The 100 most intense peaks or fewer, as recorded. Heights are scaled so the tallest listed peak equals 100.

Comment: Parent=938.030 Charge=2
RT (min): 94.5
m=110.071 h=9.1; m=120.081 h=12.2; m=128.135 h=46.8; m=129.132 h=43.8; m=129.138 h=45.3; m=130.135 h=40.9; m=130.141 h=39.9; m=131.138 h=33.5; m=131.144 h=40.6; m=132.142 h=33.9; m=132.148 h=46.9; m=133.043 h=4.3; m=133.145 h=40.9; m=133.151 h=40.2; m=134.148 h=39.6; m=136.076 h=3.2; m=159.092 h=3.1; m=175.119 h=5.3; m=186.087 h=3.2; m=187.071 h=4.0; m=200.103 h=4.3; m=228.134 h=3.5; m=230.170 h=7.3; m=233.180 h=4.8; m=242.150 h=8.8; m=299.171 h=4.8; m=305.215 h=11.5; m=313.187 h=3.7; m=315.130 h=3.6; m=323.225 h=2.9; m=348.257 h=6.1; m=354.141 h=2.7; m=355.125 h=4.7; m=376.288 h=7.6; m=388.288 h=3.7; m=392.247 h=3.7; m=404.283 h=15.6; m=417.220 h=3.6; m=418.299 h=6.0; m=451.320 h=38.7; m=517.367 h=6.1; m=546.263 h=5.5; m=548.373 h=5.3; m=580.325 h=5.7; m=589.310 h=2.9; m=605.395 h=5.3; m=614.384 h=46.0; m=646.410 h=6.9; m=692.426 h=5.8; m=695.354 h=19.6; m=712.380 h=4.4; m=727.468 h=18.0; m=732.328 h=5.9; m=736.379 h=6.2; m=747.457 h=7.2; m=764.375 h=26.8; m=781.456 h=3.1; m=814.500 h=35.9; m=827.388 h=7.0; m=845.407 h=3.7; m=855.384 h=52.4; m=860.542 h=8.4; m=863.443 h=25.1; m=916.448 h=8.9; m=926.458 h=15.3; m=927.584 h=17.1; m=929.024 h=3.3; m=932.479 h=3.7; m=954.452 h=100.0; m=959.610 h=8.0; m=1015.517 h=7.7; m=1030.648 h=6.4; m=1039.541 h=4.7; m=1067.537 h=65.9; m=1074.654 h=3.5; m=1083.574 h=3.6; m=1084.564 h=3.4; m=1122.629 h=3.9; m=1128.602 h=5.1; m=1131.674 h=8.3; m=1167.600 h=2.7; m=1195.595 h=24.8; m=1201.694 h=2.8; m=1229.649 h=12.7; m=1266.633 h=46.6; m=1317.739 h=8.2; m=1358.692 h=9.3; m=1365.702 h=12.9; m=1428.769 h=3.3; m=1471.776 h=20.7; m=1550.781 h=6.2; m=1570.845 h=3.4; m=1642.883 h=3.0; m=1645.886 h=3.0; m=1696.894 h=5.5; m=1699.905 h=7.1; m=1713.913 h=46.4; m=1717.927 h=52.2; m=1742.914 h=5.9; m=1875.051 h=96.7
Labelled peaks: [(175.119, "y1"), (417.220, "y3"), (546.263, "y4"), (732.328, "y6"), (845.407, "y7"), (916.448, "y8"), (1015.517, "y9"), (1128.602, "y10"), (1229.649, "y11"), (1358.692, "y12"), (1471.776, "y13"), (404.283, "b1"), (517.367, "b2"), (646.410, "b3"), (747.457, "b4"), (860.542, "b5"), (959.610, "b6"), (1030.648, "b7"), (376.288, "a1"), (929.024, "prec-H2O^2+"), (1875.051, "prec"), (305.215, "intact tag"), (128.135, "reporter ion"), (129.132, "reporter ion"), (129.138, "reporter ion"), (130.135, "reporter ion"), (130.141, "reporter ion"), (131.138, "reporter ion"), (131.144, "reporter ion"), (132.142, "reporter ion"), (132.148, "reporter ion"), (133.145, "reporter ion"), (133.151, "reporter ion"), (134.148, "reporter ion")]
First choice: (+304.21)-VLETLVALGEEQNR
Posterior probability: 90%
Not ruled out: none found
Formula: C75[13C]7H140N20[15N]2O27
Intensity explained: 46%
Protein match: HEAT repeat containing 5B (Heatr5b, A0ABK0LGW6)
Species: Rattus norvegicus
Residues whose order the peaks leave open: G9-E10, Q12-N13
Probable second peptide in the scan: (+304.21)-SSTDC(+57.02)VIQAVQGEGFLSLYK(+304.21) [z=3] - y1 451.320, b3 580.325, y2 614.384, b4 695.354, y3 727.468, y4 814.500, b5 855.384, y5 927.584, b6 954.452, b7 1067.537, y6 1074.654, y7 1131.674, b8 1195.595, b9 1266.633, y9 1317.739, b10 1365.702, b12 1550.781

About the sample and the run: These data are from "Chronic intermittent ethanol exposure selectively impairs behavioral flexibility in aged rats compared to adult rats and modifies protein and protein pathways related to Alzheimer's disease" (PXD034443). The origin of the sample is Rattus norvegicus. Recorded for this sample: material: hippocampus; time: aged (70 weeks old at start); tmt mix: ethanol gavage and water gavage rats; fraction: 7. The digestion used trypsin. Note that the instrument was Q Exactive HF.